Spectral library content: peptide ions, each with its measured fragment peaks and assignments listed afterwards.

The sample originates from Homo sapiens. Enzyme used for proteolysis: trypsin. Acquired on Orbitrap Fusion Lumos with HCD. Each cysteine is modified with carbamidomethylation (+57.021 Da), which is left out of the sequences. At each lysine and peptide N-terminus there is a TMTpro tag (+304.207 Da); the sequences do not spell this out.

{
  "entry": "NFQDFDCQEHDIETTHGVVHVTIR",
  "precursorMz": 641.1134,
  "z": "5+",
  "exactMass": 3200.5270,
  "ions": [[419.2571, 999, "b1"], [120.0806, 864, "immonium F"], [880.5353, 409, "y8"], [566.3256, 310, "b2"], [178.4061, 280], [110.0711, 234, "immonium H"], [724.4456, 232, "y6"], [625.3772, 196, "y5"], [509.3006, 187, "y9++"], [235.1071, 143, "DF-CO internal"], [809.4110, 139, "b4"], [857.4541, 117, "y15++"], [749.3580, 112, "y19+++"], [488.3184, 109, "y4"], [1017.5941, 107, "y9"], [305.2139, 106, "tag ion"], [538.3309, 103, "a2"], [389.2500, 97, "y3"], [836.7230, 95, "y21+++"], [583.3521, 94], [874.0683, 87], [823.5142, 85, "y7"], [711.0158, 84, "y18+++"], [792.3832, 81, "b4-NH3"], [788.9252, 81, "y14++"], [798.3810, 79, "y20+++"], [275.1528, 78], [175.1185, 77, "y1"], [921.9757, 74, "y16++"], [391.2622, 60, "a1"], [261.1556, 58], [440.7711, 51, "y8++"], [418.2544, 45], [245.0915, 45], [977.4935, 44, "y17-NH3++"], [610.3484, 43, "y11++"], [217.0966, 43], [731.4117, 41, "y13++"], [694.3843, 41, "b3"], [1219.6892, 38, "y11"], [559.8247, 37, "y10++"], [674.8691, 37, "y12++"], [263.1020, 37, "DF internal"], [1118.6405, 37, "y10"], [868.0635, 35], [283.6660, 35], [283.1740, 34], [912.9702, 33, "y16-H2O++"], [873.7345, 32], [1066.5223, 32], [743.6859, 31], [374.1342, 31], [843.3273, 29], [651.9989, 29], [571.9716, 29, "y15+++"], [276.0643, 29, "DC internal"], [932.3184, 28], [712.2806, 27], [289.0960, 27, "CQ internal"], [670.2242, 27], [986.0032, 27, "y17++"], [705.6778, 27], [253.0927, 26, "HD internal"], [785.8130, 25]]
}
P(correct): 0.99